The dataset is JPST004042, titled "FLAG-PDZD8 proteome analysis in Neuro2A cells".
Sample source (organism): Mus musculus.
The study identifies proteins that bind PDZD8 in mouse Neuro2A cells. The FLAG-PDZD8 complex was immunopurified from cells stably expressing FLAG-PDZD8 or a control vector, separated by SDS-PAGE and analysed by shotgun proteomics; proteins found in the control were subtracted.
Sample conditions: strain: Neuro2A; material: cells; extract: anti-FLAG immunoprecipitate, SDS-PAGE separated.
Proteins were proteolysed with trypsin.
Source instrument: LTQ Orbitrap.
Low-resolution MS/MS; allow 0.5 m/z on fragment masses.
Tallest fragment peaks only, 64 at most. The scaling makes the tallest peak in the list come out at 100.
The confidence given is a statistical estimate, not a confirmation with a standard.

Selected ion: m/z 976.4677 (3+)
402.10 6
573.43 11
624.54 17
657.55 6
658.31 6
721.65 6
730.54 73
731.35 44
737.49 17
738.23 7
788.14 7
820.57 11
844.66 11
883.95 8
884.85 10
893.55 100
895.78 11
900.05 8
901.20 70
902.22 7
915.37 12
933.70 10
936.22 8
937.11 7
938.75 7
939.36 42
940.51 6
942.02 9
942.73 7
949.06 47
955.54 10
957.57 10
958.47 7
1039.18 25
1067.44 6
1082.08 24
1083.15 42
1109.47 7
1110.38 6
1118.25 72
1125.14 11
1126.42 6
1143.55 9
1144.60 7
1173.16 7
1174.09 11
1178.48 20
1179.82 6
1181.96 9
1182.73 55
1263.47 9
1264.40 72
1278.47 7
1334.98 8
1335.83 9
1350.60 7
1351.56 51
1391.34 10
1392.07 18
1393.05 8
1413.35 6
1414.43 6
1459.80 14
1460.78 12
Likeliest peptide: INC(+71.04)YEASYQPLDPDKC(+57.02)DRDLSLIK, 0.85
Formula: C126H199N33O43S2 | Mass error: -1.0 ppm | Intensity explained: 29% | Observed mass: 2926.381 Da | Order not shown by the fragments: I1-N2, E5-A6, S7-Q9, P10-L11, P13-D14, K15-D19, L20-I23
Assigned peaks:
y5: 573.43
y10++: 624.54
y12: 1459.80
y12++: 730.54
y13++: 788.14
y18++: 1082.08
y20++: 1181.96
y21++: 1263.47
y22++: 1350.60
y22+++: 901.20
b3: 402.10
b9: 1143.55
b19++: 1178.48
b23++: 1391.34
y15-H2O++: 883.95
y20-H2O++: 1173.16
b9-NH3: 1126.42
y7 or y14++: 844.66
b9 M+1: 1144.60
y12 M+1: 1460.78